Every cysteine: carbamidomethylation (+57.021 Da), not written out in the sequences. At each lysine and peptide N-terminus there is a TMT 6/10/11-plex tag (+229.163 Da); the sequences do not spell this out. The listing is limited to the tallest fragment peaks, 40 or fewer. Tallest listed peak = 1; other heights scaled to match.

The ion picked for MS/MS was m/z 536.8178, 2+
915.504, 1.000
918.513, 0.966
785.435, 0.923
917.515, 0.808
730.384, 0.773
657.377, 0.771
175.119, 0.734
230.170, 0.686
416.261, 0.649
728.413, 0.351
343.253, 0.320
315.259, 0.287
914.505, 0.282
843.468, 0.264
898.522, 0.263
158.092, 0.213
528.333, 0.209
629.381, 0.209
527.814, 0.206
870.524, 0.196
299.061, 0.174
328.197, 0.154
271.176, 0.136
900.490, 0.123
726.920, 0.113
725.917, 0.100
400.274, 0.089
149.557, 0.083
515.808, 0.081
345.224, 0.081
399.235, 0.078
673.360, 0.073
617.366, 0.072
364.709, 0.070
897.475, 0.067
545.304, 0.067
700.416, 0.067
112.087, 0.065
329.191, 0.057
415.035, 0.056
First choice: IGQEAGLR (prob. 99%)
Mods: only the fixed ones; Chemical formula: C43[13C]4H82N13[15N]O14; Mass error: -2.7 ppm; Bond coverage: 7 of 7; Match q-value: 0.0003; Protein's organism: Chaetomium thermophilum; Residues whose order the peaks leave open: none
Identified fragments:
- imm. R-NH3, 112.087
- y1-NH3, 158.092
- y1, 175.119
- tag ion, 230.170
- y2-NH3, 271.176
- a1, 315.259
- y3-NH3, 328.197
- b1, 343.253
- y3, 345.224
- y4-NH3, 399.235
- b2, 400.274
- y4, 416.261
- parent-H2O++, 527.814
- b3, 528.333
- y5, 545.304
- a4, 629.381
- b4, 657.377
- y6, 673.360
- a5, 700.416
- b5, 728.413
- y7, 730.384
- b6, 785.435
- a7, 870.524
- b7, 898.522

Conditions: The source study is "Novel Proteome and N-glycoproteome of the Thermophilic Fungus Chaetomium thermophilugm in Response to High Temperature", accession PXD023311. The biological source of the sample is Thermochaetoides thermophila. The proteins underwent trypsin digestion. Mass spectrometer: Q Exactive Plus. Fragmentation method: HCD.